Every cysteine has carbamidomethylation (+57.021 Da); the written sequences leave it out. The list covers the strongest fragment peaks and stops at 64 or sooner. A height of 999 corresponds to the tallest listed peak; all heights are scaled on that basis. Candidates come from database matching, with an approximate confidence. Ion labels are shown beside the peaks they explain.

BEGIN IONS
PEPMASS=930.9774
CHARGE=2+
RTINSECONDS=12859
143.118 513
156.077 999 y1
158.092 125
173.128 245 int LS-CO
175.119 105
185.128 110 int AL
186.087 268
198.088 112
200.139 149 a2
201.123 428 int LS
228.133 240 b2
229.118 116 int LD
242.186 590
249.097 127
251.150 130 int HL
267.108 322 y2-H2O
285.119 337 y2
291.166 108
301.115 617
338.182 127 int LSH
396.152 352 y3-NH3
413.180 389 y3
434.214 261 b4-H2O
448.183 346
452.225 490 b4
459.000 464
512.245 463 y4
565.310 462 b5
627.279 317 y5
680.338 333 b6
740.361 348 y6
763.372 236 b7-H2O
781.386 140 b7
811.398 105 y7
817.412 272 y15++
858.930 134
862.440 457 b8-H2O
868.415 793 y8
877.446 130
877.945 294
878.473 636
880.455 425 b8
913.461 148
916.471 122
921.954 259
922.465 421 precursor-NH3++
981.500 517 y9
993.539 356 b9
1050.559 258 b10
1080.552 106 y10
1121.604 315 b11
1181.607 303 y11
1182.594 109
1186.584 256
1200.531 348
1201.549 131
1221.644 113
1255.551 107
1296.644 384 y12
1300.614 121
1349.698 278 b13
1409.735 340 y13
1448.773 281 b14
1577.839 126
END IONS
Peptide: NLSHLDTVLGALDVQEH
Confidence in the match: 99%
Not ruled out: none found
Precursor error: +1.3 ppm | Matched intensity: 66% | Residues whose order the peaks leave open: N1-L2, S3-H4

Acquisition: The biological material was derived from Homo sapiens. Recorded for this sample: strain: U2OS; material: whole cell lysate; method: SILAC (light vs heavy arginine), Q Exactive Top10 DDA. MS/MS fragmentation: HCD.